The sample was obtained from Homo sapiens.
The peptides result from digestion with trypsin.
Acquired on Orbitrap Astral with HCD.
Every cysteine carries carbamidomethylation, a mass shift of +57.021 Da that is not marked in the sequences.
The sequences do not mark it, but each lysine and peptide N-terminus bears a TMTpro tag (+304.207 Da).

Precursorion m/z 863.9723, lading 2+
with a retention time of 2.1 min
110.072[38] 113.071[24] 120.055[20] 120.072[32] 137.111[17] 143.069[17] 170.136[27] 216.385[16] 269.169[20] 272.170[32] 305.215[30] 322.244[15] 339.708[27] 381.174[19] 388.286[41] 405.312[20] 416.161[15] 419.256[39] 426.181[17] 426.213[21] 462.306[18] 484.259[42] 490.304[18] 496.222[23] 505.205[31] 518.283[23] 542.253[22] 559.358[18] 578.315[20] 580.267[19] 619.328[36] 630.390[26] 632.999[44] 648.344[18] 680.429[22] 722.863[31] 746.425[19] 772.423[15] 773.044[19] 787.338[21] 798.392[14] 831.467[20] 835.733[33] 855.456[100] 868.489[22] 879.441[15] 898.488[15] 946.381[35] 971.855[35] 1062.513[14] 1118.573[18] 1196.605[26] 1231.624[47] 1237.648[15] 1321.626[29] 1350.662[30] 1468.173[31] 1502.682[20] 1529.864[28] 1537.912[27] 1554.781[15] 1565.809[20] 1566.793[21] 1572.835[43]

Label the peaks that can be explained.
855.46 is precursor-NH3^2, 419.26 is b1, 619.33 is y11^2, 305.22 is whole tag, 680.43 is y4, 868.49 is y6, 490.30 is b2, 559.36 is a3, 1118.57 is b10, 462.31 is a2, 1237.65 is y11, 772.42 is b6

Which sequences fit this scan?
NAPAGGSGMASAK
P(correct): 99%